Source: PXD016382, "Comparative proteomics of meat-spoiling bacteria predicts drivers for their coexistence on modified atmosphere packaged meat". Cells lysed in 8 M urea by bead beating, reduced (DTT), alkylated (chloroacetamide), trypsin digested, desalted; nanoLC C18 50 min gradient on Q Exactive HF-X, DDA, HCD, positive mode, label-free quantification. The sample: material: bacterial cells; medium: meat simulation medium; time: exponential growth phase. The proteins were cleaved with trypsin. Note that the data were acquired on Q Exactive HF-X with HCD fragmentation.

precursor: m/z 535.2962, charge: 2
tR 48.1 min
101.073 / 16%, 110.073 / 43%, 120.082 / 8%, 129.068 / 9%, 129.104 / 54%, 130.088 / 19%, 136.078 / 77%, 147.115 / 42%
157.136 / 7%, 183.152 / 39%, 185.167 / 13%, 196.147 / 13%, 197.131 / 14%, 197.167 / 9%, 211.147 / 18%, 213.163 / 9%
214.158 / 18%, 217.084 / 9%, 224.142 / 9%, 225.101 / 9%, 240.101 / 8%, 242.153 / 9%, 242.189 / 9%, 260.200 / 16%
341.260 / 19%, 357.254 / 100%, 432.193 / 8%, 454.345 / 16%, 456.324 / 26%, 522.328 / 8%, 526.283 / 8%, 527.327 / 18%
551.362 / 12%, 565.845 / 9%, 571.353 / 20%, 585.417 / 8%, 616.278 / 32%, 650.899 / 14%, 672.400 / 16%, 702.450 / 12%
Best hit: QIVIPSHFE (confidence 95%)
Calculated monoisotopic mass: 1068.5604 Da; Mass error: +16.3 ppm; Intensity explained: 20%; Bond coverage: 4 of 8; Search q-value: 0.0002; Measured neutral mass: 1068.578 Da
Peaks accounted for: a1 = 101.073, imm(H) = 110.073, imm(F) = 120.082, a2 = 214.158, b2-H2O = 224.142, b2 = 242.153, y3 = 432.193, precursor-H2O²⁺ = 526.283, b5 = 551.362, y5 = 616.278